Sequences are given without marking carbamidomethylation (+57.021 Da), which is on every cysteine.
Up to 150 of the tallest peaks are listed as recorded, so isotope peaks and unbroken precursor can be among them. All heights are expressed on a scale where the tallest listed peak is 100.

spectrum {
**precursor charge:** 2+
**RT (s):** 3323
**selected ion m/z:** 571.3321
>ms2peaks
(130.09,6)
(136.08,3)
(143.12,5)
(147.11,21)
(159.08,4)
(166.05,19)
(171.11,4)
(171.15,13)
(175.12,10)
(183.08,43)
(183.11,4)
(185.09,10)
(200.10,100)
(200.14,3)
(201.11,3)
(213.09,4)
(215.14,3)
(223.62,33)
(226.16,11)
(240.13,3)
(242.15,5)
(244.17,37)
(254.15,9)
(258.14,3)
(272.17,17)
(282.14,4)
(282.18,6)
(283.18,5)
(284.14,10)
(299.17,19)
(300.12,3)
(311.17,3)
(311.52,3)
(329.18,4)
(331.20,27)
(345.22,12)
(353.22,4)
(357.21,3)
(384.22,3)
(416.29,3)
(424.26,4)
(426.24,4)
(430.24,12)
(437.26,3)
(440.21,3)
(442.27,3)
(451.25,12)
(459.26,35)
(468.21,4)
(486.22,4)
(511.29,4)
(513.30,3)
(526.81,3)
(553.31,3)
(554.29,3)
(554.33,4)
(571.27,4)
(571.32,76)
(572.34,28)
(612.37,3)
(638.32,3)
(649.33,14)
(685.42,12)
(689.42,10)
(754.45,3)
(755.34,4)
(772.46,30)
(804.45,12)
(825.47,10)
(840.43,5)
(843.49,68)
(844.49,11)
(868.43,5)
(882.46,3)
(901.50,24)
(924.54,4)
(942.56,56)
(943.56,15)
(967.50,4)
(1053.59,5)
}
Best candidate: AQVASLIGASPK [secure, 99%]
Modified residues: none | Chemical formula: C50H88N14O16 | Bonds covered: 8 of 11 | Source protein: cysteine desulfurase (KK1_013401, A0A151TJ57) | Protein positions: 103-114 | Protein's organism: Cajanus cajan
What each peak is: b2 (200.10), y9 (843.49), y10 (942.56), b2-NH3 (183.08), y2 (244.17), y5 (459.26), y8 (772.46), y3 (331.20), y1 (147.11), b3 (299.17), y10 isotope (943.56), y7 (685.42), y9 isotope (844.49), y2-H2O (226.16), y9-H2O (825.47), int(SP) (185.09), y1-NH3 (130.09), int(IGA) (242.15), int(VA-CO) (143.12), y11-NH3 (1053.59), int(IGAS) (329.18), y6-H2O (554.33), int(VA) (171.11), y10-H2O (924.54), b3-NH3 (282.14), int(AS) (159.08), y11-H2O++ (526.81), int(VAS-H2O) (240.13), y8-H2O (754.45), int(VAS) (258.14), b2 isotope (201.11), b5-NH3 (440.21), y4-H2O (384.22)

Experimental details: The sample material stems from Cajanus cajan. The sample: material: leaf. Protease used: trypsin. Tandem mass spectra were obtained on Q Exactive HF.